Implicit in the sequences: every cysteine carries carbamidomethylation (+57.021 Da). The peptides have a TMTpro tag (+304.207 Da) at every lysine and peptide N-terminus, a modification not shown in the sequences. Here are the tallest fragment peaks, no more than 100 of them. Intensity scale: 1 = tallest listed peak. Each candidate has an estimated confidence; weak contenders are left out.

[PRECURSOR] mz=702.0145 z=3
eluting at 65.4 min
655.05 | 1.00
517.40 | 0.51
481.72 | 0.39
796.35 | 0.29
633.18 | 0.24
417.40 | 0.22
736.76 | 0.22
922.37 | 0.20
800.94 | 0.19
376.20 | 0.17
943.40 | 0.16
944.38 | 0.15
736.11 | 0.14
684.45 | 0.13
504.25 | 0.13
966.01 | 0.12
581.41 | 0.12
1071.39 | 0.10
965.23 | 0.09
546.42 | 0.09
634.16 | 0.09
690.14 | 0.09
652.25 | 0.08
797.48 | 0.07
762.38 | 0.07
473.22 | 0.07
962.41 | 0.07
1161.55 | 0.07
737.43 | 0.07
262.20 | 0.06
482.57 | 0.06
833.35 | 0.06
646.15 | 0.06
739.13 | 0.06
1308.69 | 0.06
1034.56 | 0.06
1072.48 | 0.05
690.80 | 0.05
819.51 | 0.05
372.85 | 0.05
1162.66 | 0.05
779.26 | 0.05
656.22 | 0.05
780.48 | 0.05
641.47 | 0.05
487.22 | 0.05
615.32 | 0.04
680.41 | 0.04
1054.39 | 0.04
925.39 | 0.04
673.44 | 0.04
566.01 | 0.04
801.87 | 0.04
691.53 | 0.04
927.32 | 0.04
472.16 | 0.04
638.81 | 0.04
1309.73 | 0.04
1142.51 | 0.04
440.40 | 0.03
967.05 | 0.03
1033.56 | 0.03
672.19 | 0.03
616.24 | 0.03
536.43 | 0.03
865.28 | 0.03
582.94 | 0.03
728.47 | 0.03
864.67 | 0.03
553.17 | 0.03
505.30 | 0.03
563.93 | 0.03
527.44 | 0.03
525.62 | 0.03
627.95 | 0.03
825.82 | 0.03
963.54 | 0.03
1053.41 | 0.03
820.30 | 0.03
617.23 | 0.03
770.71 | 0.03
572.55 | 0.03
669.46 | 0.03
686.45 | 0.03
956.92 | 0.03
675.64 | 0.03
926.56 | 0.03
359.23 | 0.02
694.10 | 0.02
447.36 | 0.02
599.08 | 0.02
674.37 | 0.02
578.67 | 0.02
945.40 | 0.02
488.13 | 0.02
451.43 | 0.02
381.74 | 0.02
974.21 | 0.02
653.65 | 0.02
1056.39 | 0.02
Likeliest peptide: AAVSEAEAQFYEQNSR (prob. 99%)
Chemical formula: C84[13C]7H139N23[15N]2O32 | Theoretical neutral mass: 2103.0194 Da | Backbone bonds with an ion: 11 of 15 | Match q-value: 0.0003 | Species: Mus musculus
Identified fragments: y2 at 262.20; y4 at 504.25; y5 at 633.18; y6 at 796.35; y7 at 943.40; y8 at 1071.39; y9 at 1142.51; b3 at 546.42; b5 at 762.38; b6 at 833.35; b6++ at 417.40; b7 at 962.41; b7++ at 481.72; b8 at 1033.56; b8++ at 517.40; b9 at 1161.55; b9++ at 581.41; b10 at 1308.69; b10++ at 655.05; b12++ at 800.94; b14++ at 922.37; b15++ at 965.23; y4-NH3 at 487.22; y7-H2O at 925.39; y3 or b1 at 376.20; y12++ or b11++ at 736.11; y4 13C at 505.30; y5 13C at 634.16; y6 13C at 797.48; y7-H2O 13C at 926.56; b7 13C at 963.54; y8 13C at 1072.48; b9 13C at 1162.66; b10 13C at 1309.73

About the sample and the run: The sample analysed here came from Mus musculus. Experimental condition: material: liver; mixed channels: liver from 8 mouse strains (129S1/SvImJ, A/J, C57BL/6J, CAST/EiJ, NOD/ShiLtJ, NZO/HlLtJ, PWK/PhJ, WSB/EiJ). The protein sample was treated with trypsin for digestion. The fragmentation method was CID, and the measurements were made on Orbitrap Eclipse. Fragment masses are of low resolution, good to about 0.5 m/z.